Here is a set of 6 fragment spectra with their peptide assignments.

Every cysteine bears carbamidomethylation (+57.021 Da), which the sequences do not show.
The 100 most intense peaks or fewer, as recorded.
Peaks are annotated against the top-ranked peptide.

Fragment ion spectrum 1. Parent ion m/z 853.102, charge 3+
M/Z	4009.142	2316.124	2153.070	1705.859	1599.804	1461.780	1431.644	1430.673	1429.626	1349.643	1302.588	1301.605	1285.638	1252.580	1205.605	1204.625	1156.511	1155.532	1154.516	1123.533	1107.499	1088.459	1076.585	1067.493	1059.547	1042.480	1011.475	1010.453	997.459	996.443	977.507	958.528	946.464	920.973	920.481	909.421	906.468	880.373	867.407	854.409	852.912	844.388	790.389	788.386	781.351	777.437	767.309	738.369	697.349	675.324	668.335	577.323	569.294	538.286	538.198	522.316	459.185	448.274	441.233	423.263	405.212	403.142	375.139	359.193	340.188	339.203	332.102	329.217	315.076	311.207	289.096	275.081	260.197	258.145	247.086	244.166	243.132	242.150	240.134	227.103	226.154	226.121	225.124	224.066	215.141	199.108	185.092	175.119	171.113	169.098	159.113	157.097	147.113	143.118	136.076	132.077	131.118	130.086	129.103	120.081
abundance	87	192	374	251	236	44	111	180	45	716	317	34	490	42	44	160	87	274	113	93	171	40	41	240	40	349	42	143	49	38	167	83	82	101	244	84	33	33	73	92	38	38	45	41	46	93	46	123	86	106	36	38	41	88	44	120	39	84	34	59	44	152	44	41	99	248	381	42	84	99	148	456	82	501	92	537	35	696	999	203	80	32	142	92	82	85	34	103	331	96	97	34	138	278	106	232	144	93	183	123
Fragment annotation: y1 +K at 147.113, y2 +L at 260.197, y4 +TS at 448.274, y5 +E at 577.323, y7 +SL at 777.437, y8 +E at 906.468, y9 +A at 977.507, y10 +V at 1076.585, y14 at 1461.780, y18++ at 920.481, y21 +PSE at 2153.070, y22 +Y at 2316.124, b2 +IQ at 242.150, b3 +Y at 405.212, y1-H2O at 129.103, y1-NH3 at 130.086, y3-H2O at 329.217, y10-NH3 at 1059.547, b2-NH3 at 225.124, Y immonium at 136.076
Match: IQYPSEPGSHAADKVAESLETSLK
Probability: 0.90
Mods: none
Theoretical neutral mass: 2556.2708 Da

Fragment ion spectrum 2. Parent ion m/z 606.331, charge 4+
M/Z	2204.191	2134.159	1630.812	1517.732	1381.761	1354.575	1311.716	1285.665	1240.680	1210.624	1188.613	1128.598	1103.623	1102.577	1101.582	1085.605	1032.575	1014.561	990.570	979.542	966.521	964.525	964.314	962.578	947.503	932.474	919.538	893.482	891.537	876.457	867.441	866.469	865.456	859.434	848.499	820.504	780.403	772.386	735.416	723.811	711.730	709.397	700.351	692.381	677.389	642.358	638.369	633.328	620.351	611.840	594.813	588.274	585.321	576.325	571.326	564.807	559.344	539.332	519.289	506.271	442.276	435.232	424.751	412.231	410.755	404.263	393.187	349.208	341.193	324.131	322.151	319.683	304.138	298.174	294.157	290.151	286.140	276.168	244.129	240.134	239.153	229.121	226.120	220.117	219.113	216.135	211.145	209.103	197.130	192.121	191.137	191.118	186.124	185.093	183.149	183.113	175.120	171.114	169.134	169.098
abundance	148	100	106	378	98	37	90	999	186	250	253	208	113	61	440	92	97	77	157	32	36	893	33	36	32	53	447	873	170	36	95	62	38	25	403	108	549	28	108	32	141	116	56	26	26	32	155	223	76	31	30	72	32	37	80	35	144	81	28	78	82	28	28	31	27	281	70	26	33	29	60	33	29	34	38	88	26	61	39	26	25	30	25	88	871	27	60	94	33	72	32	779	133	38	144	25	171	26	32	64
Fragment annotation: y1 +R at 175.120, y2 +T at 276.168, y3 +K at 404.263, y4 +D at 519.289, y5 +N at 633.328, y6 +F at 780.403, y7 +L at 893.482, y8 +A at 964.525, y9 +H at 1101.582, y10 +S at 1188.613, y10++ at 594.813, y11 +P at 1285.665, y19+++ at 711.730, y20 +A at 2204.191, b2 +FA at 219.113, b3 +A at 290.151, y7-NH3 at 876.457, y8-NH3 at 947.503, y17-NH3++ at 966.521, b8-NH3++ at 412.231, a2 at 191.118, int AP at 169.098, int PL-CO at 183.149, int PS at 185.093, int HA at 209.103, int PL at 211.145, int DK-CO at 216.135, int AAP at 240.134, int DK at 244.129, int PLS at 298.174, int PSH at 322.151, int PSR at 341.193, int PSHA at 393.187, int PSHAL at 506.271, int PSRPLS at 638.369, a2 isotope at 192.121, b2 isotope at 220.117, y9 isotope at 1102.577
Match: FAAPSRPLSPLPSHALFNDKTR
Probability: 0.99
Mods: none
Theoretical neutral mass: 2421.2917 Da
Protein: ATP citrate synthase (BJF96_g365, A0A2J8D2Y1)

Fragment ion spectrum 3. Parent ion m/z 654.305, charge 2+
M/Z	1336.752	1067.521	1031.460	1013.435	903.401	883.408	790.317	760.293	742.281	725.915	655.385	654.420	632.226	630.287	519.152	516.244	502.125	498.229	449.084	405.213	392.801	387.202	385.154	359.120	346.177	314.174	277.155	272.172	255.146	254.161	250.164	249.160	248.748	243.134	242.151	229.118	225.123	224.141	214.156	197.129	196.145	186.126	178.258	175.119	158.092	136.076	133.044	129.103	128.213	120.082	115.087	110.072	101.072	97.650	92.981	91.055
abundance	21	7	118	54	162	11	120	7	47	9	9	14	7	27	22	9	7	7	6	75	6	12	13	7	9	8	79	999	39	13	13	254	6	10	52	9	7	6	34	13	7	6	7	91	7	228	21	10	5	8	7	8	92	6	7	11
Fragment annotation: y1 +R at 175.119, y2 +P at 272.172, y3 +D at 387.202, y4 +E at 516.244, y5 +N at 630.287, y6 +C at 790.317, y7 +L at 903.401, y8 +Q at 1031.460, b2 +YL at 277.155, b3 +Q at 405.213, y1-NH3 at 158.092, y2-H2O at 254.161, y2-NH3 at 255.146, y4-H2O at 498.229, a2 at 249.160, int LQ-CO at 214.156, int LQ at 242.151, int NED at 359.120, int CNED at 519.152, Q immonium at 101.072, C(cam) immonium at 133.044, Y immonium at 136.076, a2 isotope at 250.164
Match: YLQLCNEDPR
Probability: 0.99
Mods: only the fixed ones
Theoretical neutral mass: 1306.5976 Da

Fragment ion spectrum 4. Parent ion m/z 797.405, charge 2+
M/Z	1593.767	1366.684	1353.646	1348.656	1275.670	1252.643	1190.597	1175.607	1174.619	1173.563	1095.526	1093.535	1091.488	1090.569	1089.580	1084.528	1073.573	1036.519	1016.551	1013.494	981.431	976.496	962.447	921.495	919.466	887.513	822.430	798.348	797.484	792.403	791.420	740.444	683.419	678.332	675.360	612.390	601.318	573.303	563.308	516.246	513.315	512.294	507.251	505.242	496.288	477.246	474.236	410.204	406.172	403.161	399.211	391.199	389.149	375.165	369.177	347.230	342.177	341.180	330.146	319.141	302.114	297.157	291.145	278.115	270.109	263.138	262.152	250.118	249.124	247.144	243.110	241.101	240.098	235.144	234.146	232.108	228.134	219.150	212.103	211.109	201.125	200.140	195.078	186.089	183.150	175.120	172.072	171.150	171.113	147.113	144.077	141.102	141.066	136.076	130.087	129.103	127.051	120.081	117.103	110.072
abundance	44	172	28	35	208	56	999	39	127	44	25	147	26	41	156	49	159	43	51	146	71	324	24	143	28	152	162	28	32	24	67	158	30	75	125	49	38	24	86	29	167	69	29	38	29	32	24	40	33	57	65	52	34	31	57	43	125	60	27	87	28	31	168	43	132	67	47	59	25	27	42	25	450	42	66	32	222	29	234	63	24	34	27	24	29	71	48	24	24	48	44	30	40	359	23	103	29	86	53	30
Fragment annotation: y1 +K at 147.113, y2 +S at 234.146, y3 +L at 347.230, y5 +SE at 563.308, y6 +D at 678.332, y7 +L at 791.420, y8 +Q at 919.466, y9 +G at 976.496, y10 +L at 1089.580, y11 +Y at 1252.643, y12 +N at 1366.684, b2 +VQ at 228.134, b3 +N at 342.177, b4 +Y at 505.242, y1-H2O at 129.103, y1-NH3 at 130.087, b2-NH3 at 211.109, a2 at 200.140, a4 at 477.246, int NYL at 391.199, int QNY at 406.172, Y immonium at 136.076
Match: VQNYLGQLDSELSK
Probability: 0.90
Mods: none
Theoretical neutral mass: 1592.8046 Da

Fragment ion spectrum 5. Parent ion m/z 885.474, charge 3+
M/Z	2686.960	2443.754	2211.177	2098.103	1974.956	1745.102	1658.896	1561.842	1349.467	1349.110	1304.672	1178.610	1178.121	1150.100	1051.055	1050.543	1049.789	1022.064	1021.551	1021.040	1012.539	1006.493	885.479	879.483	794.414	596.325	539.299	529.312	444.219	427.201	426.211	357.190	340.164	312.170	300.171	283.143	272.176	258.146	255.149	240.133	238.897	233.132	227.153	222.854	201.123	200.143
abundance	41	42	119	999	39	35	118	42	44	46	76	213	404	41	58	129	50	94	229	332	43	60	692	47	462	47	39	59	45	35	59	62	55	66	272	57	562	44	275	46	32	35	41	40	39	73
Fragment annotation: y8 at 794.414, y10 +PD at 1006.493, y16 at 1658.896, y17++ +V at 879.483, y20++ +PGE at 1021.040, y21 +G at 2098.103, y22 +L at 2211.177, y24++ +GS at 1178.121, b2 +WL at 300.171, b3 +G at 357.190, b4 +S at 444.219, y20-NH3++ at 1012.539, b4-H2O at 426.211, b5-H2O at 539.299, b6-H2O at 596.325, a2 at 272.176, int SL at 201.123, int LGS-H2O at 240.133, int LGS at 258.146
Match: WLGSLGPGEVAIVNVRPDGYVGSVGR
Probability: 0.90
Mods: none
Theoretical neutral mass: 2653.3976 Da

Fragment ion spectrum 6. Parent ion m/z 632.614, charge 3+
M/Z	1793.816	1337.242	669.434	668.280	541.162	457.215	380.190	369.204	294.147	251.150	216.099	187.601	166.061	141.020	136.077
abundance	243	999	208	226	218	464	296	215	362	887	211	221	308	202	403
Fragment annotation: y2 +M(ox)K at 294.147, y3 +Y at 457.215, b2 +IH at 251.150, b3 +E at 380.190, b5 +CQ at 668.280, int TN at 216.099, Y immonium at 136.077
Match: IHECQTNANEEIYM(ox)K
Probability: 0.90
Mods: oxidation on M14
Theoretical neutral mass: 1894.8189 Da
Protein: Importin subunit alpha (BJF96_g5895, A0A2J8C101)

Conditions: The sample originates from Verticillium dahliae JR2. Enzyme: trypsin. Note that the instrument was Q Exactive HF. Fragment peaks have been charge-reduced to 1+ wherever their charge could be determined.